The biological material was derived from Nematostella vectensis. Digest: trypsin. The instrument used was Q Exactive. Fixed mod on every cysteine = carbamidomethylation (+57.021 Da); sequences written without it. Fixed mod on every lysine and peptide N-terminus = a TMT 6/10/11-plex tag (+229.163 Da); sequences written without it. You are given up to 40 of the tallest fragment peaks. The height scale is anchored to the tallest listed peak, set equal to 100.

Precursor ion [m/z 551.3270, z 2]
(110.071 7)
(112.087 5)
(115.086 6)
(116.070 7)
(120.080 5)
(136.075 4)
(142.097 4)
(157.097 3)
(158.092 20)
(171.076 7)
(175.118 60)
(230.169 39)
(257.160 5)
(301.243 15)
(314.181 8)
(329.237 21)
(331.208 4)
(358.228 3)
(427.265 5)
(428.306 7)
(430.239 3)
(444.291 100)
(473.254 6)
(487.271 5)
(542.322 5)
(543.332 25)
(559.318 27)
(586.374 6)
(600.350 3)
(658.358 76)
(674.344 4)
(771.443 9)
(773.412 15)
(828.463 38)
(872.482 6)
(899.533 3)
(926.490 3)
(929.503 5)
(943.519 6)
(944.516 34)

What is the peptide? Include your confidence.
VVDDLGVR
Confidence: 99%
Runners-up: none

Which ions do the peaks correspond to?
immonium R-NH3 at 112.087 | int GV at 157.097 | y1-NH3 at 158.092 | y1 at 175.118 | tag ion at 230.169 | y2-NH3 at 257.160 | a1 at 301.243 | y3-NH3 at 314.181 | b1 at 329.237 | y3 at 331.208 | y4-NH3 at 427.265 | b2 at 428.306 | y4 at 444.291 | p-H2O 2+ at 542.322 | b3 at 543.332 | y5 at 559.318 | b4 at 658.358 | y6 at 674.344 | b5 at 771.443 | y7 at 773.412 | b6 at 828.463

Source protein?
Uncharacterized protein (NEMVEDRAFT_v1g240563, A7RTG8), residues 286 to 293.